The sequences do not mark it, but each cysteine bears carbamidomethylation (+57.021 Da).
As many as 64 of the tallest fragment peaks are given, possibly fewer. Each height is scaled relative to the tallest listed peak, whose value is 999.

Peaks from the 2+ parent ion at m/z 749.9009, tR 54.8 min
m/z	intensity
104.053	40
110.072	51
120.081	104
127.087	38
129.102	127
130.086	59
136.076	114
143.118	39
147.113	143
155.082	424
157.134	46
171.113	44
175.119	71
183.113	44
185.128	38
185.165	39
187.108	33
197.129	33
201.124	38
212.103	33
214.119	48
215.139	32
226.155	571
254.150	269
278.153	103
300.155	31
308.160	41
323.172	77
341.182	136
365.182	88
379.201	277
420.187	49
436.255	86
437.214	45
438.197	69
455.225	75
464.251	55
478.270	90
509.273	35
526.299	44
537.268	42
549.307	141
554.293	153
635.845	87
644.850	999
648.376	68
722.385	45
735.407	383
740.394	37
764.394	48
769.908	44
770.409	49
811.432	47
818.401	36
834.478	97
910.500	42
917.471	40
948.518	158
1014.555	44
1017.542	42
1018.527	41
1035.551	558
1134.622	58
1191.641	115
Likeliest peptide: (pyro)-QVPGVSNVSVAVTMK
ID confidence: firm
Mods: cyclisation to pyroglutamate on the N-terminus | Calculated monoisotopic mass: 1497.7861 Da | Precursor mass error: +0.8 ppm | Cleavages seen: 13 of 14 | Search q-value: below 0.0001 | Observed mass: 1497.787 Da | Residues the ladder does not order: Q1-V2
Interpreted peaks:
Imm-M	104.053
internal PG-28	127.087
y1-18	129.102
y1-17	130.086
internal VA-28	143.118
y1	147.113
internal PG	155.082
internal VA	171.113
a2	183.113
internal VS	187.108
internal VP	197.129
internal VT	201.124
internal NV	214.119
internal VPG	254.150
y2	278.153
b3	308.160
internal PGVS	341.182
b4	365.182
y3	379.201
a5	436.255
internal PGVSN	455.225
b5	464.251
y4	478.270
y10-18^2+	509.273
y5	549.307
internal PGVSNV	554.293
y13-18^2+	635.845
y13^2+	644.850
y6	648.376
y7	735.407
b8	764.394
y8	834.478
y9	948.518
y10-18	1017.542
y10-17	1018.527
y10	1035.551
y11	1134.622
y12	1191.641

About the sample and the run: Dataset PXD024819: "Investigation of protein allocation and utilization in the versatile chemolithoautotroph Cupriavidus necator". Sample source (organism): Cupriavidus necator H16. Conditions of this sample: strain: H16 (DSM 428); genome: GCA_000009285.2; material: whole cells; setting: chemostat steady state; medium: minimal medium, ammonium limitation (fructose carbon source); dilution rate: 0.20 per hour. Digestion enzyme: trypsin. For these measurements the instrument was Q Exactive HF and fragmentation was done by HCD.